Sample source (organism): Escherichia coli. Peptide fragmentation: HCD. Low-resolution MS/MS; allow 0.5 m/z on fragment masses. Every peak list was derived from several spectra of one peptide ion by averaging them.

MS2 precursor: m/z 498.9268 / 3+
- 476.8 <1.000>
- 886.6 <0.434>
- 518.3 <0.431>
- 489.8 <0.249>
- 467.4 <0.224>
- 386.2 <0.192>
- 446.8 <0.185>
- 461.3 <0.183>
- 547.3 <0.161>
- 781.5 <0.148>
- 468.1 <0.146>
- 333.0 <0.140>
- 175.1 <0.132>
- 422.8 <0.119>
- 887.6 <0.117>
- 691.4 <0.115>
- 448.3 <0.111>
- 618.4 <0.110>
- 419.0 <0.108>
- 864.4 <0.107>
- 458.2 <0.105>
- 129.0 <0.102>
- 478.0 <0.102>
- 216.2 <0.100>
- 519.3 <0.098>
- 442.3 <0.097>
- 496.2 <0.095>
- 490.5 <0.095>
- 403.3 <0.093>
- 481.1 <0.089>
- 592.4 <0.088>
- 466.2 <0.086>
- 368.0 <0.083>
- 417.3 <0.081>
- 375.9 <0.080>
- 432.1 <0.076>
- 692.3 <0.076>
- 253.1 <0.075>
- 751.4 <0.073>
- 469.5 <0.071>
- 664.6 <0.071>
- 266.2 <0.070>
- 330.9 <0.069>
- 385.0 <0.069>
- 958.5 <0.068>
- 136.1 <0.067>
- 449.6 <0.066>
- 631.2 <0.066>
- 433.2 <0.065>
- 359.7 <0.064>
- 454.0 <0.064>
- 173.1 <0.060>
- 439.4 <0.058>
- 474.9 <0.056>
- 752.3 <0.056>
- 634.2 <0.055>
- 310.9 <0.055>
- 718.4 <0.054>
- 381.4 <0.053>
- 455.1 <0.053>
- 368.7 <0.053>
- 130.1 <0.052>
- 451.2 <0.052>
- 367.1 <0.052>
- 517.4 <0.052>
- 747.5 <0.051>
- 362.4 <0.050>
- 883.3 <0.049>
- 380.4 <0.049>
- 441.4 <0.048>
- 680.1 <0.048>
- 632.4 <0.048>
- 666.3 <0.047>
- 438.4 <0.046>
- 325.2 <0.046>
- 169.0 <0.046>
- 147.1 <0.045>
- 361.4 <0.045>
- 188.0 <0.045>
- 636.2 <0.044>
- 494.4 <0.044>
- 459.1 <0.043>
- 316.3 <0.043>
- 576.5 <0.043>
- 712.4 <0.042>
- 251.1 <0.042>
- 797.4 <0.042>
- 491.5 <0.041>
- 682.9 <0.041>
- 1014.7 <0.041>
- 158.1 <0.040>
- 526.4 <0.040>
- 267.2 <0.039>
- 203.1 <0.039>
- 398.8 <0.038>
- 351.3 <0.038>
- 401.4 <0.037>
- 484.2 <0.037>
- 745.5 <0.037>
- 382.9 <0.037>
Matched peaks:
175.1 y1
461.3 y4
518.3 y5
718.4 y7
886.6 y9
1014.7 y10
691.4 y13^2
864.4 b8
592.4 b5-17
333.0 y3 or y10-18^3
481.1 b4 or b9-17^2
519.3 y5 M+1
887.6 y9 M+1
Putative IDs:
1) LN[+0.9840]DHKPASIGQASR, firm, 99%
Intensity explained: 22%
Protein match: tRNA uridine 5-carboxymethylaminomethyl modification enzyme MnmG (mnmG, P0A6U3)
Residues whose order the peaks leave open: N2-H4, P6-A7, Q11-S13